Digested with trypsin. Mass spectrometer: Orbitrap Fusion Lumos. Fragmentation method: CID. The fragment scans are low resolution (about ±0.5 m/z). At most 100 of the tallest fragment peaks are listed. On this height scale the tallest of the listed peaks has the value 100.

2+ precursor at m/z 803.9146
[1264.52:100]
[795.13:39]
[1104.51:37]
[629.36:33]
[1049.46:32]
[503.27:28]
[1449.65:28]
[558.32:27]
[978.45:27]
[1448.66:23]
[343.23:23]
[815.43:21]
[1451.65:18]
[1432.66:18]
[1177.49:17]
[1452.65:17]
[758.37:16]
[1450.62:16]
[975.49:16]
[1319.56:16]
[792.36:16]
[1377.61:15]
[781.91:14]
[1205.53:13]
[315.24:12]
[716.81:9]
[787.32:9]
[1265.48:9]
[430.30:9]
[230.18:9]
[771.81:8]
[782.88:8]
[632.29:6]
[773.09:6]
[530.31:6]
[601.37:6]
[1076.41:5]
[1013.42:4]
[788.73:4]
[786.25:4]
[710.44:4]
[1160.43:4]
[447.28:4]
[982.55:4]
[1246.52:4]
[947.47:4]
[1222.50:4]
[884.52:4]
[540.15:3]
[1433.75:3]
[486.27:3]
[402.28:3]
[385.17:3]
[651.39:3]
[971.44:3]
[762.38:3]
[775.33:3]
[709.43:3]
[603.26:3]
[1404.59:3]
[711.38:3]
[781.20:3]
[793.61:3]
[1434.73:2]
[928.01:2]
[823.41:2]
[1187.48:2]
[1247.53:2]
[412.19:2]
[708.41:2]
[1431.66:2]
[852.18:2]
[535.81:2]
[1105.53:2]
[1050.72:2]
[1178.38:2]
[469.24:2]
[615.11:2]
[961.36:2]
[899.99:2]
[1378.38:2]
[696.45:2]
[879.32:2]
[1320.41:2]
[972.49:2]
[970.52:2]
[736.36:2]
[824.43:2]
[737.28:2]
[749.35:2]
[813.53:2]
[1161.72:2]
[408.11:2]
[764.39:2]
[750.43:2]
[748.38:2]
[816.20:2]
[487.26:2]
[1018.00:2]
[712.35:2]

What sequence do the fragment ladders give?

The precursor, m/z 803.9146 with charge state 2+, has neutral mass 1605.815 Da.

The y-ion series, read from the C-terminus, with a start of 19.018 (water plus a proton):
y ion 503.27: +484.25 = a stretch that the mass alone does not identify
y ion 632.29: +129.02 = E
y ion 792.36: +160.07 = C(+57.02)
y ion 978.45: +186.09 = W
y ion 1049.46: +71.01 = A
y ion 1177.49: +128.03 = Q
y ion 1264.52: +87.03 = S
The whole peptide (MH+) lies 342.30 above the last y ion, matching L/I with the terminal +229.16

b series, N-terminal residue first, counted from a proton (1.007):
b1 343.23: +342.22 = L/I with the terminal +229.16
b2 430.30: +87.07 = S
b3 558.32: +128.02 = Q
b4 629.36: +71.04 = A
b5 815.43: +186.07 = W
b6 975.49: +160.06 = C(+57.02)
b7 1104.51: +129.02 = E
b8 1205.53: +101.02 = T
b9 1319.56: +114.03 = N
b10 1432.66: +113.10 = L/I
MH+ minus water minus the last b ion: 156.15 = R

Result: (tmt)-ISQAWC(cam)ETNLR, 1605.814 Da (calculated). The ladders do not distinguish L from I.

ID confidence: 0.99
Annotated peaks:
ion	m/z
y10+	1264.52
precursor-H2O++	795.13
b7+	1104.51
b4+	629.36
y8+	1049.46
y4+	503.27
b3+	558.32
y7+	978.45
b1+	343.23
b5+	815.43
b10+	1432.66
y9+	1177.49
b6+	975.49
b9+	1319.56
y6+	792.36
b8+	1205.53
a1+	315.24
y10+ iso1	1265.48
b2+	430.30
y5+	632.29
a3+	530.31
a4+	601.37
y9-NH3+	1160.43
y10-H2O+	1246.52
a6+	947.47
b10+ iso1	1433.75
y4-NH3+	486.27
y3-NH3+	385.17
y6-NH3+	775.33
b8-H2O+	1187.48
b2-H2O+	412.19
b7+ iso1	1105.53
y9+ iso1	1178.38
y7-NH3+	961.36
b9+ iso1	1320.41